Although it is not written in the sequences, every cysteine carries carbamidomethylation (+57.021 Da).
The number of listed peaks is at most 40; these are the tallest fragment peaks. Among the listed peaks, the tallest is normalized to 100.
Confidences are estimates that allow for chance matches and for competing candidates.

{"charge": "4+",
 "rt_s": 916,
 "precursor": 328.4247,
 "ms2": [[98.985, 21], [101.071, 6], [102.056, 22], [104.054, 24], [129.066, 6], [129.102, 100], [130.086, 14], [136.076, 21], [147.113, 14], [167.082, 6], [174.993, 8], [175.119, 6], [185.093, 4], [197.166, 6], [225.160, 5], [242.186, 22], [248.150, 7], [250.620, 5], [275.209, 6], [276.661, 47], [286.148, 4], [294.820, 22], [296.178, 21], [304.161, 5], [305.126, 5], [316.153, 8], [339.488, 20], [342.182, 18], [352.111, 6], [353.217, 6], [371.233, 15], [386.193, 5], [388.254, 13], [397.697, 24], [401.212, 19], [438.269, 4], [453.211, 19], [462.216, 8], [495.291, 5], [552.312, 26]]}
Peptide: KLEQEMGGYKK 99%
Elemental formula: C57H95N15O18S
Theoretical neutral mass: 1309.6700 Da
Share of listed intensity explained: 65%
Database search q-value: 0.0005
Source protein: Myosin heavy chain, muscle (PSYICH_LOCUS1747, A0A9P0CBR1)
Taxon: Psylliodes chrysocephalus
Observed mass: 1309.670 Da
Matched peaks: 129.10 y(1)-18; 276.66 y(5)^2; 552.31 y(5); 397.70 y(7)-18^2; 104.05 imm M; 242.19 b(2); 102.06 imm E; 136.08 imm Y; 342.18 y(6)^2; 371.23 b(3); 147.11 y(1); 130.09 y(1)-17; 462.22 y(8)-17^2; 248.15 y(4)^2; 353.22 b(3)-18; 275.21 y(2); 101.07 imm Q; 225.16 b(2)-17; 495.29 y(4); 438.27 y(3)

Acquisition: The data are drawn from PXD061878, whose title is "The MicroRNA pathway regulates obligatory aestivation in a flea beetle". The sample under study is from Psylliodes chrysocephalus. Proteins were cut into peptides with trypsin. Mass spectrometer Q Exactive, fragmentation HCD.